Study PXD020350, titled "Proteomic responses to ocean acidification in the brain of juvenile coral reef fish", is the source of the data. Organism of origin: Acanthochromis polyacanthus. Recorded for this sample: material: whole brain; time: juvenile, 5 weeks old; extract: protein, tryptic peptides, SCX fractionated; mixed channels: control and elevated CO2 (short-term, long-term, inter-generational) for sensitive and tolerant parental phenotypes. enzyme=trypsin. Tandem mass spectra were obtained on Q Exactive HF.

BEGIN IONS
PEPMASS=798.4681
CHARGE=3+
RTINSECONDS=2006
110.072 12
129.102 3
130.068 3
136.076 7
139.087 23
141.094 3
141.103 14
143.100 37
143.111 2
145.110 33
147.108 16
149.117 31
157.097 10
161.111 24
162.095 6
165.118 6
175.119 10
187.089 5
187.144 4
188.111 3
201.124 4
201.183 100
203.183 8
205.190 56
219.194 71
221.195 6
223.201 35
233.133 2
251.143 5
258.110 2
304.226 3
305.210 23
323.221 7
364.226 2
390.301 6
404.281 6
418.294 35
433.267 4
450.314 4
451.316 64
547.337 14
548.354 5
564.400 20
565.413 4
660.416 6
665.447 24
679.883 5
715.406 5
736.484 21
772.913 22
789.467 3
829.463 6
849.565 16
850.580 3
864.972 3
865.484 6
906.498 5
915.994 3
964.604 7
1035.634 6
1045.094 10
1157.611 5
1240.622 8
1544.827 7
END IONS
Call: (+304.21)-LEIERDNLAADLATLK(+304.21)
Estimated probability: 0.99
Modifications: an iTRAQ 8-plex tag on the N-terminus and an iTRAQ 8-plex tag on K16
Formula: C91[13C]14H181N27[15N]2O33
Calculated monoisotopic mass: 2392.3787 Da
Mass error: +1.6 ppm
Share of listed intensity explained: 33%
Bond coverage: 11 of 15
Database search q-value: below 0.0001
Neutral mass: 2392.382 Da
Stretches of unproven order: R5-A9
What each peak is: internal AAD at 258.11, cleaved tag at 305.21, a1 at 390.30, b1 at 418.29, y1 at 451.32, b2 at 547.34, y2 at 564.40, b3 at 660.42, y3 at 665.45, b9++ at 679.88, b10++ at 715.41, y4 at 736.48, b11++ at 772.91, b4 at 789.47, b12++ at 829.46, y5 at 849.57, b13++ at 864.97, b14-H2O++ at 906.50, y6 at 964.60, y7 at 1035.63, b7-NH3 at 1157.61, b11 at 1544.83